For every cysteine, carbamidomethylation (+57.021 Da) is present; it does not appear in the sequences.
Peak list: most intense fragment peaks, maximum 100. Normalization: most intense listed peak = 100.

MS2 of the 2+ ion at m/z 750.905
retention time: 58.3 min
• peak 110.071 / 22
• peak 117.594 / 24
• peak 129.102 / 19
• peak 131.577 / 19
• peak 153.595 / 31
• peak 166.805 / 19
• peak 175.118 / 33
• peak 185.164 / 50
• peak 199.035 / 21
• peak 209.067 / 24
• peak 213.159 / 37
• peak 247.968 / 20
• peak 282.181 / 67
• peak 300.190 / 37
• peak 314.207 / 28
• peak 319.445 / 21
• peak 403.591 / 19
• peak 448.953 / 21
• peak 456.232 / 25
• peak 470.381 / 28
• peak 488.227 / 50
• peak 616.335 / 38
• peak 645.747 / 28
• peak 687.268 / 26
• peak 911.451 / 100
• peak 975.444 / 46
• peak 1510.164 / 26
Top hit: IVSLLPM[Oxidation]DSGPVTR, probability 90%
Molecular formula: C65H113N17O21S
Theoretical neutral mass: 1499.8018 Da
Bond coverage: 5 of 13
From protein: Putative Universal stress protein (NITMOv2_3831, A0A0K2GGY3)
Protein positions: 72-85
Interpreted peaks:
y1	175.118
a2	185.164
b2	213.159
b3-H2O	282.181
b3	300.190
internal SLL	314.207
y9-CH4SO^2+	456.232
y9^2+	488.227
y6	616.335
y9-CH4SO	911.451
y9	975.444

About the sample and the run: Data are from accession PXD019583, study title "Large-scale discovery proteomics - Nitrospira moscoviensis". The sample under study is from Nitrospira moscoviensis. Recorded for this sample: run type: fraction series; strain: M-1; genome: NZ_CP011801.1; material: cells; medium: NOB mineral salts medium with nitrite; setting: membrane bioreactor, steady state; extract: soluble protein fraction, high pH reversed-phase fractionated; fraction: high pH fraction 7. Peptides were produced with trypsin as the protease. Instrument used: Q Exactive.